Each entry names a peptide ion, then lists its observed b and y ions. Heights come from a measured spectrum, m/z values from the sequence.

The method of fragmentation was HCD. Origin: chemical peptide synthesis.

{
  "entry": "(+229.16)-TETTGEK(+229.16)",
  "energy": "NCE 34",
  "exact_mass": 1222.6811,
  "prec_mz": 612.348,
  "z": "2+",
  "ions": [[331.218, 53.0, "b(1)+"], [376.276, 100.0, "y(1)+"], [460.260, 80.0, "b(2)+"], [561.308, 50.0, "b(3)+"], [562.340, 45.0, "y(3)+"], [662.356, 33.0, "b(4)+"], [663.387, 42.0, "y(4)+"], [719.377, 12.0, "b(5)+"], [764.435, 76.0, "y(5)+"], [848.420, 65.0, "b(6)+"], [893.478, 56.0, "y(6)+"]]
}

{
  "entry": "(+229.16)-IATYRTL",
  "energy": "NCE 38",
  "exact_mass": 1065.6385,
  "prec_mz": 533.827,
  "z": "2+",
  "ions": [[132.102, 23.0, "y(1)+"], [233.150, 44.0, "y(2)+"], [343.254, 52.0, "b(1)+"], [389.251, 7.0, "y(3)+"], [414.291, 46.0, "b(2)+"], [417.755, 88.0, "b(5)++"], [468.279, 30.0, "b(6)++"], [515.339, 100.0, "b(3)+"], [552.314, 10.0, "y(4)+"], [653.362, 18.0, "y(5)+"], [678.402, 38.0, "b(4)+"], [724.399, 69.0, "y(6)+"]]
}

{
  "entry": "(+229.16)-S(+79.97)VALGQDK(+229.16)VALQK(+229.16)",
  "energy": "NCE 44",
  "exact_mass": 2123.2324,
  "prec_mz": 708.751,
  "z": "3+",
  "ions": [[376.276, 100.0, "y(1)+"], [397.169, 38.0, "b(1)+"], [496.237, 4.0, "b(2)+"], [504.334, 51.0, "y(2)+"], [567.274, 11.0, "b(3)+"], [572.895, 32.0, "y(6)++"], [617.418, 33.0, "y(3)+"], [630.408, 9.0, "y(7)++"], [688.456, 57.0, "y(4)+"], [722.948, 5.0, "y(9)++"], [779.490, 5.0, "y(10)++"], [787.524, 20.0, "y(5)+"], [815.009, 5.0, "y(11)++"]]
}

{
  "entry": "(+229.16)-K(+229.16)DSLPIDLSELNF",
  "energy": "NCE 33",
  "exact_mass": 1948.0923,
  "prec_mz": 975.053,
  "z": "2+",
  "ions": [[166.086, 2.0, "y(1)+"], [280.129, 11.0, "y(2)+"], [393.213, 2.0, "y(3)+"], [556.858, 15.0, "b(6)++"], [587.428, 4.0, "b(1)+"], [614.371, 100.0, "b(7)++"], [670.913, 28.0, "b(8)++"], [702.455, 12.0, "b(2)+"], [714.429, 23.0, "b(9)++"], [778.950, 42.0, "b(10)++"], [789.487, 6.0, "b(3)+"], [835.492, 10.0, "b(11)++"], [892.514, 6.0, "b(12)++"], [902.571, 18.0, "b(4)+"], [1112.708, 4.0, "b(6)+"], [1227.735, 7.0, "b(7)+"], [1340.819, 2.0, "b(8)+"], [1556.894, 1.0, "b(10)+"]]
}

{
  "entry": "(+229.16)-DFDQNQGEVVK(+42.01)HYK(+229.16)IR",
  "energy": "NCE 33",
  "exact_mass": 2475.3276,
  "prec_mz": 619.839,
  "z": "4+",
  "ions": [[175.119, 5.0, "y(1)+"], [345.197, 8.0, "b(1)+"], [372.568, 1.0, "y(6)+++"], [404.766, 4.0, "y(4)++"], [405.591, 3.0, "y(7)+++"], [438.613, 6.0, "y(8)+++"], [473.295, 12.0, "y(5)++"], [492.266, 21.0, "b(2)+"], [500.635, 3.0, "y(10)+++"], [543.321, 1.0, "y(11)+++"], [558.348, 22.0, "y(6)++"], [607.292, 53.0, "b(3)+"], [607.882, 45.0, "y(7)++"], [645.461, 1.0, "y(3)+"], [657.416, 54.0, "y(8)++"], [721.938, 24.0, "y(9)++"], [735.351, 32.0, "b(4)+"], [750.448, 100.0, "y(10)++"], [808.524, 3.0, "y(4)+"], [814.478, 12.0, "y(11)++"], [849.394, 12.0, "b(5)+"], [871.499, 5.0, "y(12)++"], [945.583, 3.0, "y(5)+"], [977.453, 1.0, "b(6)+"], [1115.689, 2.0, "y(6)+"]]
}

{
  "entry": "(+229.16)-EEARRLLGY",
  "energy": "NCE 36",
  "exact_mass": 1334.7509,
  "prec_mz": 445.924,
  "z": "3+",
  "ions": [[182.081, 64.1, "y(1)+"], [239.103, 41.0, "y(2)+"], [352.187, 2.6, "y(3)+"], [358.200, 9.0, "b(4)++"], [359.213, 48.7, "b(1)+"], [389.240, 1.3, "y(6)++"], [424.759, 100.0, "y(7)++"], [436.251, 10.3, "b(5)++"], [488.255, 91.0, "b(2)+"], [489.280, 24.4, "y(8)++"], [492.793, 3.8, "b(6)++"], [549.335, 2.6, "b(7)++"], [559.292, 7.7, "b(3)+"], [577.846, 2.6, "b(8)++"], [621.372, 9.0, "y(5)+"], [715.394, 5.1, "b(4)+"]]
}